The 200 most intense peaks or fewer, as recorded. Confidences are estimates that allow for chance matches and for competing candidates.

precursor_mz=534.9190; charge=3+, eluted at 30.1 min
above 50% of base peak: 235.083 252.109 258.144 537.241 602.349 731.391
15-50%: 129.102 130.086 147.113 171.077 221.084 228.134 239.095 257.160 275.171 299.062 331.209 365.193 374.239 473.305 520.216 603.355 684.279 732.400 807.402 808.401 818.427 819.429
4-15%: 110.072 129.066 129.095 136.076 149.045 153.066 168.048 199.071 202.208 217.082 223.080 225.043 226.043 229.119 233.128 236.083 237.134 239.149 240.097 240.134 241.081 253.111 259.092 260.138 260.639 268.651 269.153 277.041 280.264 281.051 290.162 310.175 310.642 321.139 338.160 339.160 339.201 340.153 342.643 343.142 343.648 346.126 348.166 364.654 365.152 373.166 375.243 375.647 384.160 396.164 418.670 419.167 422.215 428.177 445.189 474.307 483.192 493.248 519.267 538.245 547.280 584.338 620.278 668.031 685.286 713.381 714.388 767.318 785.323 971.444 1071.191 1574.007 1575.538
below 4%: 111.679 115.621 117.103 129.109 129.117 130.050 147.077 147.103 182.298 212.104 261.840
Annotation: [(147.113, "y1 +K"), (275.171, "y2 +Q"), (374.239, "y3 +V"), (473.305, "y4 +V"), (602.349, "y5 +E"), (731.391, "y6 +E"), (818.427, "y7 +S"), (252.109, "b2 +NH"), (365.193, "b3 +L"), (422.215, "b4 +G"), (537.241, "b5 +D"), (684.279, "b6 +M[Oxidation]"), (342.643, "b6++"), (785.323, "b7 +T"), (129.102, "y1-H2O"), (130.086, "y1-NH3"), (257.160, "y2-H2O"), (258.144, "y2-NH3"), (584.338, "y5-H2O"), (713.381, "y6-H2O"), (235.083, "b2-NH3"), (348.166, "b3-NH3"), (520.216, "b5-NH3"), (620.278, "b6-CH4SO"), (767.318, "b7-H2O"), (384.160, "b7-H2O++"), (199.071, "internal SE-H2O"), (217.082, "internal SE"), (228.134, "internal VQ"), (229.119, "internal EV"), (241.081, "internal EE-H2O"), (259.092, "internal EE"), (346.126, "internal SEE"), (445.189, "internal SEEV"), (110.072, "H immonium"), (253.111, "b2 M+1"), (343.142, "b6++ M+1"), (375.243, "y3 M+1"), (474.307, "y4 M+1"), (538.245, "b5 M+1"), (603.355, "y5 M+1"), (685.286, "b6 M+1"), (732.400, "y6 M+1"), (819.429, "y7 M+1")]
Possible identities:
1. NHLGDM[Oxidation]TSEEVVQK, secure, 99%
Mods: oxidation on M6
Molecular formula: C65H107N19O26S
Error: -0.2 ppm
Bond coverage: 12 of 13
Order not shown by the fragments: N1-H2

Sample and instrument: The specimen is from Homo sapiens. MS2 fragmentation method: HCD.